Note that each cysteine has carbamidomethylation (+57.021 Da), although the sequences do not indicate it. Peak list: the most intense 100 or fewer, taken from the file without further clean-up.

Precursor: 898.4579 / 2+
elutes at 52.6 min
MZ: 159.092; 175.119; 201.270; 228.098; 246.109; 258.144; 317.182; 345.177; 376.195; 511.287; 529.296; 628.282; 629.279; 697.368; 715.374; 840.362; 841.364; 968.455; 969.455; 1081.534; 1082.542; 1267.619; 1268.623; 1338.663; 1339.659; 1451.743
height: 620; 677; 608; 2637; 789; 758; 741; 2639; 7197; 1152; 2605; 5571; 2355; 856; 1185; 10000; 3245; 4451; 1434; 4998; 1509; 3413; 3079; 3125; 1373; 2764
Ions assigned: 159.092 [W immonium], 175.119 [y1], 228.098 [b3-H2O], 246.109 [b3], 258.144 [SAV internal], 317.182 [a4], 345.177 [b4], 376.195 [y4], 511.287 [b6-H2O], 529.296 [b6], 628.282 [y6], 629.279 [y6 13C], 697.368 [b7-H2O], 715.374 [b7], 840.362 [y8], 841.364 [y8 13C], 968.455 [y9], 969.455 [y9 13C], 1081.534 [y10], 1082.542 [y10 13C], 1267.619 [y11], 1268.623 [y11 13C], 1338.663 [y12], 1339.659 [y12 13C], 1451.743 [y13]
Putative peptide: SSAVLAWLKPDHDGGSR [99%]
Mods: none; Calculated monoisotopic mass: 1794.9013 Da; Error: -0.0 ppm; Cleavages seen: 10 of 16; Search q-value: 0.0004; Precursor neutral mass: 1794.901 Da; Stretches of unproven order: S1-A3, P10-D11, H12-D13, G14-S16

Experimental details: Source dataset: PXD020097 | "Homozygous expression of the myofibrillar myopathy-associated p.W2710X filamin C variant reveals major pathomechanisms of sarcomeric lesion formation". Source species: Mus musculus. Recorded for this sample: material: soleus muscle fiber sarcoplasm, laser-microdissected; extract: tryptic digest. Digestion protease: trypsin. Note that the instrument was Q Exactive.